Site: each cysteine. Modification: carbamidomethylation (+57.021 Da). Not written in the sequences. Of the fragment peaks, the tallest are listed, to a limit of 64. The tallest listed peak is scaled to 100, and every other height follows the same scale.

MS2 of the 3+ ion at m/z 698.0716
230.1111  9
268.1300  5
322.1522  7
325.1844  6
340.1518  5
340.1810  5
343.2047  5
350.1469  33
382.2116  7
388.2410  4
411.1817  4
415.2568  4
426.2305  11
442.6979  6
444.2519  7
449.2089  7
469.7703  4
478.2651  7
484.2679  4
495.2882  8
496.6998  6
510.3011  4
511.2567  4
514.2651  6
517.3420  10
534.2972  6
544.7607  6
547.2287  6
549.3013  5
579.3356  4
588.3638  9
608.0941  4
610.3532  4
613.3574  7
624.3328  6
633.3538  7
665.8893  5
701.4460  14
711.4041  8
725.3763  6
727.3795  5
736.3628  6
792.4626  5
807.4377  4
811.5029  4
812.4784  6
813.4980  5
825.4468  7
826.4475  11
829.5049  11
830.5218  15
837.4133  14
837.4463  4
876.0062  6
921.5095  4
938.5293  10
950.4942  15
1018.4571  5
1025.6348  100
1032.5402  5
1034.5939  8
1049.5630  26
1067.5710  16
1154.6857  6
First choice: TGAITPVANLEPVQLAGTIVK (very high)
Explained intensity: 50%
Bonds covered: 10 of 20
Taxon: Flavobacterium johnsoniae
Observed mass: 2091.193 Da
Residues the ladder does not order: T1-A3, I4-T5, P6-A8, P12-V13, G17-K21
Fragment ions:
ion	m/z
b(3)	230.1111
b(4)-H2O	325.1844
y(8)^2	415.2568
b(5)-H2O	426.2305
b(5)	444.2519
internal PVANL	495.2882
y(5)	517.3420
y(6)	588.3638
internal PVANLE	624.3328
y(7)	701.4460
b(8)	711.4041
b(9)-H2O	807.4377
y(8)-H2O	811.5029
y(8)-NH3	812.4784
b(9)	825.4468
y(8)	829.5049
b(10)-NH3	921.5095
b(10)	938.5293
y(10)	1025.6348
b(11)-H2O	1049.5630
b(11)	1067.5710
y(11)	1154.6857

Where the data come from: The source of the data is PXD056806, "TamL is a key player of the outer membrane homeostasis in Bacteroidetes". The origin of the sample is Flavobacterium johnsoniae. Sample conditions: medium: CYE medium. The peptides result from digestion with trypsin. Spectra from timsTOF Pro.